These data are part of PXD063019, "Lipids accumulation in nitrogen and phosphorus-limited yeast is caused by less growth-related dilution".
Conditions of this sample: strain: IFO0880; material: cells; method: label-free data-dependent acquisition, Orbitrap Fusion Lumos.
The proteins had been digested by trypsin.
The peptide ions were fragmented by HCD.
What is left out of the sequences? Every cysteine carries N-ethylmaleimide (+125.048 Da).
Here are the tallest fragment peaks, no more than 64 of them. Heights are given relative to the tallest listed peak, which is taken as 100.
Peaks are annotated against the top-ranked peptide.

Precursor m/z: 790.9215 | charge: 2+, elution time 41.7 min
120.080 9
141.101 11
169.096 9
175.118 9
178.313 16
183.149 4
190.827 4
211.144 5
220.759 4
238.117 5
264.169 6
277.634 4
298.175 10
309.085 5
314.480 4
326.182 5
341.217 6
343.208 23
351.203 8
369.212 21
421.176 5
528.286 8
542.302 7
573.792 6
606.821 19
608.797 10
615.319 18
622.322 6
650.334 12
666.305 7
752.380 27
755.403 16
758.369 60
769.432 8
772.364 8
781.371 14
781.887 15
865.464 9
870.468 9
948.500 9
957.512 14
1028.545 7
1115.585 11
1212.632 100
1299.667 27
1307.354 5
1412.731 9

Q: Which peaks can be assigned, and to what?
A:
  175.118 y1 +R
  343.208 y3 +PA
  542.302 y5 +AQ
  769.432 y7 +NI
  870.468 y8 +T
  957.512 y9 +S
  1028.545 y10 +A
  1115.585 y11 +S
  1212.632 y12 +P
  606.821 y12 2+
  1299.667 y13 +S
  650.334 y13 2+
  1412.731 y14 +L
  755.403 y15 2+ +P
  169.096 b2 +AP
  369.212 b4 +LS
  326.182 y3-NH3
  264.169 b3-H2O
  351.203 b4-H2O
  141.101 a2
  341.217 a4
  183.149 PL-CO internal
  211.144 PL internal
  298.175 PLS internal

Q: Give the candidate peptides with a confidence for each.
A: APLSPSASTNIAQPAR (99%)

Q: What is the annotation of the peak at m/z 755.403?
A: The annotation at m/z 755.403 is y15 2+, which stands for the last 15 residues (PLSPSASTNIAQPAR), charge 2+.

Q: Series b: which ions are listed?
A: b2 and b4.

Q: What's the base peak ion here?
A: Assignment for m/z 1212.632: y12, i.e. the last 12 residues (PSASTNIAQPAR), charge 1+.